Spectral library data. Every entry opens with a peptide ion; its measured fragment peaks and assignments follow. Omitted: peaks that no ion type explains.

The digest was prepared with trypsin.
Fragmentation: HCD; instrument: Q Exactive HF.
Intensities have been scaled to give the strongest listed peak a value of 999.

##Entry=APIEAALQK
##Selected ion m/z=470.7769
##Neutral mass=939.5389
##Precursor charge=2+
| m/z | Relative | Ion |
| :--- | :--- | :--- |
| 129.102 | 686 | y1-18 |
| 130.086 | 330 | y1-17 |
| 141.102 | 856 | a2 |
| 147.113 | 533 | y1 |
| 157.134 | 68 | int(AL-28) |
| 169.097 | 722 | b2 |
| 173.092 | 94 | int(EA-28) |
| 183.149 | 906 | int(PI-28) |
| 185.129 | 62 | int(AL) |
| 201.087 | 143 | int(EA) |
| 211.144 | 361 | int(PI) |
| 215.139 | 103 | int(IE-28) |
| 242.151 | 102 | int(LQ) |
| 243.133 | 76 | int(IE) |
| 257.161 | 158 | y2-18 |
| 258.144 | 257 | y2-17 |
| 272.125 | 145 | int(EAA) |
| 275.172 | 210 | y2 |
| 282.182 | 73 | b3 |
| 314.172 | 72 | int(IEA) |
| 340.188 | 155 | int(PIE) |
| 385.209 | 179 | int(IEAA) |
| 388.256 | 154 | y3 |
| 411.225 | 149 | b4 |
| 435.260 | 91 | y8^2 |
| 459.294 | 139 | y4 |
| 482.262 | 172 | b5 |
| 530.331 | 318 | y5 |
| 553.303 | 80 | b6 |
| 595.347 | 68 | int(PIEAAL) |
| 641.364 | 125 | y6-18 |
| 659.372 | 999 | y6 |
| 772.457 | 594 | y7 |
| 869.511 | 73 | y8 |
//
Certainty: near certain